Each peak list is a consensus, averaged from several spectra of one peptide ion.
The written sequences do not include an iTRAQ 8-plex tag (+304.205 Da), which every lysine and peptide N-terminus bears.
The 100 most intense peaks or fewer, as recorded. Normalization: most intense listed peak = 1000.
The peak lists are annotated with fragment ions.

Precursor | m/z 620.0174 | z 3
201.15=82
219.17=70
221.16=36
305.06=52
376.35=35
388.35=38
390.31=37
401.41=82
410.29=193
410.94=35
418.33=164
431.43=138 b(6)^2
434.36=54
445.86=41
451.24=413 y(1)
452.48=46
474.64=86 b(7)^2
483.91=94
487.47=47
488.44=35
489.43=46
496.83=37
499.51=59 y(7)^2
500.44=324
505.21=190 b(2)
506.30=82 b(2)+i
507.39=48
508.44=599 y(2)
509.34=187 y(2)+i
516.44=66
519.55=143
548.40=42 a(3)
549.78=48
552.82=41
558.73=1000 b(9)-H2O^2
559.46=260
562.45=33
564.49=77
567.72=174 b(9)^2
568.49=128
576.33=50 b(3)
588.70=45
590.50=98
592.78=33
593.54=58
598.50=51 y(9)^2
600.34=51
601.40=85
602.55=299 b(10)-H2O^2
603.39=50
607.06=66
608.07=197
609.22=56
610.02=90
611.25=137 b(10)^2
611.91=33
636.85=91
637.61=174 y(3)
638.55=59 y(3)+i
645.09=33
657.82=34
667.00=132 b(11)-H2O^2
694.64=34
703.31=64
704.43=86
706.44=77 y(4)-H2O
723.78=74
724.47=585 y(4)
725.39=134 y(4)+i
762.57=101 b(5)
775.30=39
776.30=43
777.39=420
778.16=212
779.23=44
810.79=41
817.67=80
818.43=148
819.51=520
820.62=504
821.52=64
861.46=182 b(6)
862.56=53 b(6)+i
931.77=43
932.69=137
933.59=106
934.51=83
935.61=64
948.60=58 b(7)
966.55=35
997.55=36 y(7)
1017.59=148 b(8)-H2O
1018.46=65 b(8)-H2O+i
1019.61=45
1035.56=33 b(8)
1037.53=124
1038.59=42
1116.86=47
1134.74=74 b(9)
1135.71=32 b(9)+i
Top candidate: EAASVVSSVSEGK
Assignment confidence: confident
Alternative assignments: none
Matched intensity: 46%
Cleavages seen: 11 of 12
Protein match: Glycine--tRNA ligase, mitochondrial 1 (At1g29880, O23627)
Location: 697-709
Species: Arabidopsis thaliana
Residues whose order the peaks leave open: E1-A2

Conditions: Derived from Arabidopsis thaliana. Fragmentation was carried out by CID. Fragment m/z values are accurate only to about 0.5.